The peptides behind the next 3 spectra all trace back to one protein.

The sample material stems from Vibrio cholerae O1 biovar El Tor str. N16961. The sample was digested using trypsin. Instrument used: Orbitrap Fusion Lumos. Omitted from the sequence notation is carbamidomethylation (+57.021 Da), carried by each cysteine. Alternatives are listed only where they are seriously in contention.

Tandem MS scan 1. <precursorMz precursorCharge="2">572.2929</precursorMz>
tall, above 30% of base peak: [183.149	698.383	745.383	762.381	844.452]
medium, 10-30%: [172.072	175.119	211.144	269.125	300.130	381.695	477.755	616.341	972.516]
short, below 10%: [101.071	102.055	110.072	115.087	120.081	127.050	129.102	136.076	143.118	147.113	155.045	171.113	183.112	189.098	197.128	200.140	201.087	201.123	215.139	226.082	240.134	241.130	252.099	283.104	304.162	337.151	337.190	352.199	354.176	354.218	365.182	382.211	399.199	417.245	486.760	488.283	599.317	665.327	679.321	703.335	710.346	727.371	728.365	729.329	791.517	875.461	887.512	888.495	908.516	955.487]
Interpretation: GNQVEQALER - 99%
Peak assignments: 101.071 is Q immonium | 102.055 is E immonium | 155.045 is b2-NH3 | 172.072 is b2 | 175.119 is y1 | 283.104 is b3-NH3 | 300.130 is b3 | 304.162 is y2 | 399.199 is b4 | 417.245 is y3 | 477.755 is y8-H2O²⁺ | 486.760 is y8²⁺ | 488.283 is y4 | 599.317 is y5-NH3 | 616.341 is y5 | 727.371 is y6-H2O | 728.365 is y6-NH3 | 745.383 is y6 | 844.452 is y7 | 955.487 is y8-NH3 | 972.516 is y8

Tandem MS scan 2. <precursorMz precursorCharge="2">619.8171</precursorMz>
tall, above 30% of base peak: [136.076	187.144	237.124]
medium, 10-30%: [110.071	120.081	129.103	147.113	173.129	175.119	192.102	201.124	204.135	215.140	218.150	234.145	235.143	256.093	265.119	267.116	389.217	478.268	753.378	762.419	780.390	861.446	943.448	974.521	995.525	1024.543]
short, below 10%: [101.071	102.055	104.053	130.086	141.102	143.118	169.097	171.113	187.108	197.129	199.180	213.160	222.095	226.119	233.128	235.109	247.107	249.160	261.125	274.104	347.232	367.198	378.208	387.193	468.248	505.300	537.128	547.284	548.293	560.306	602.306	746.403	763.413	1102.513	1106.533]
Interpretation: TYIDSVIDNAK - 99%
Peak assignments: 129.103 is y1-H2O | 130.086 is y1-NH3 | 136.076 is Y immonium | 147.113 is y1 | 201.124 is y2-NH3 | 218.150 is y2 | 237.124 is a2 | 247.107 is b2-H2O | 265.119 is b2 | 378.208 is b3 | 560.306 is y5 | 746.403 is y7 | 861.446 is y8 | 974.521 is y9

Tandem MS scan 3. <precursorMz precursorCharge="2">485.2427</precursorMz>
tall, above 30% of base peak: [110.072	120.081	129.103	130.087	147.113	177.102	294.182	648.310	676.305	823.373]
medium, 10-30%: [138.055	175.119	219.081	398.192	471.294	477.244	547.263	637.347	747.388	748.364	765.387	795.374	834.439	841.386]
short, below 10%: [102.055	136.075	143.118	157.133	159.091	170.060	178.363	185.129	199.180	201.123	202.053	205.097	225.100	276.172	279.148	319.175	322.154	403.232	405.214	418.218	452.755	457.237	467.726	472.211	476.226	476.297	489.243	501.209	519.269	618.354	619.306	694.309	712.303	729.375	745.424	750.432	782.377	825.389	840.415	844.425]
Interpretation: GFGREEFK - 99%
Peak assignments: 102.055 is E immonium | 120.081 is F immonium | 129.103 is y1-H2O | 130.087 is y1-NH3 | 147.113 is y1 | 177.102 is a2 | 205.097 is b2 | 276.172 is y2-H2O | 294.182 is y2 | 405.214 is y3-H2O | 418.218 is b4 | 519.269 is a5 | 547.263 is b5 | 648.310 is a6 | 676.305 is b6 | 748.364 is y6-NH3 | 765.387 is y6 | 795.374 is a7 | 823.373 is b7

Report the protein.
Serine hydroxymethyltransferase 2 (glyA2, Q9KMP4).

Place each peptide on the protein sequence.
TYIDSVIDNAK (299-309), GNQVEQALER (343-352), GFGREEFK (386-393).

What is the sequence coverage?
7%, that is 29 of 435 residues.